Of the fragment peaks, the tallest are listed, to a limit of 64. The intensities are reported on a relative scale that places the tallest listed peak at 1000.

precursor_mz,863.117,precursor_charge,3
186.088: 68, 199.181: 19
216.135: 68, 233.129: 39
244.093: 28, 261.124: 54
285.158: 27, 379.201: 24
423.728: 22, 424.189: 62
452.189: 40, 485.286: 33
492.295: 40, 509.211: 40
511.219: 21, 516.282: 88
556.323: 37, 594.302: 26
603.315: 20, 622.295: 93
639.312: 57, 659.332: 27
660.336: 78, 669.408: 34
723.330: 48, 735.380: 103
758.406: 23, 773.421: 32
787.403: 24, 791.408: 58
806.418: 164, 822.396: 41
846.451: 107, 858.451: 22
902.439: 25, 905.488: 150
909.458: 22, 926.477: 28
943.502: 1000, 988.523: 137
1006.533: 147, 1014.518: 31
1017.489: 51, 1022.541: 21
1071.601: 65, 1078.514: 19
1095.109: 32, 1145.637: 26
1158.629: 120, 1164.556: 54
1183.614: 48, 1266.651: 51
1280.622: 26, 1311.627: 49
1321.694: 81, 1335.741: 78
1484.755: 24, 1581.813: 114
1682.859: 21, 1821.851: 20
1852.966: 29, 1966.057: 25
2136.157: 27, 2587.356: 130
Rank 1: DAGAHGLLAVTPYYSKPPQEGLFR
Estimated probability: 0.99
Could also be: none found
Modified residues: none; Molecular formula: C119H179N31O34; Theoretical neutral mass: 2586.3231 Da; Intensity explained: 71%; Bond coverage: 15 of 23; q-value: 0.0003
Fragment matches: 216.135 is internal SK, 233.129 is internal PY-CO, 244.093 is b3, 261.124 is internal PY, 379.201 is internal YSK, 423.728 is y7++, 424.189 is internal PYY, 452.189 is b5, 492.295 is y4, 509.211 is b6, 511.219 is internal PYYS, 594.302 is a7, 622.295 is b7, 639.312 is internal PYYSK, 735.380 is b8, 791.408 is y13++, 806.418 is b9, 846.451 is y7, 905.488 is b10, 926.477 is y8-NH3, 943.502 is y8, 988.523 is b11-H2O, 1006.533 is b11, 1071.601 is y9, 1158.629 is y10, 1266.651 is b13, 1321.694 is y11, 1484.755 is y12, 1581.813 is y13, 1682.859 is y14, 1852.966 is y16, 1966.057 is y17, 2136.157 is y19

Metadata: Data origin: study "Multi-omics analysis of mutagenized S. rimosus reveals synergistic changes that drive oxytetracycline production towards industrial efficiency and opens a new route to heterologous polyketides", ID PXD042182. Taxon: Streptomyces rimosus subsp. rimosus. Sample conditions: material: cells. Proteolysis was carried out with trypsin. The data come from Q Exactive HF. Peaks come from MaxQuant's processed lists, in which most multiply charged fragments are given as 1+.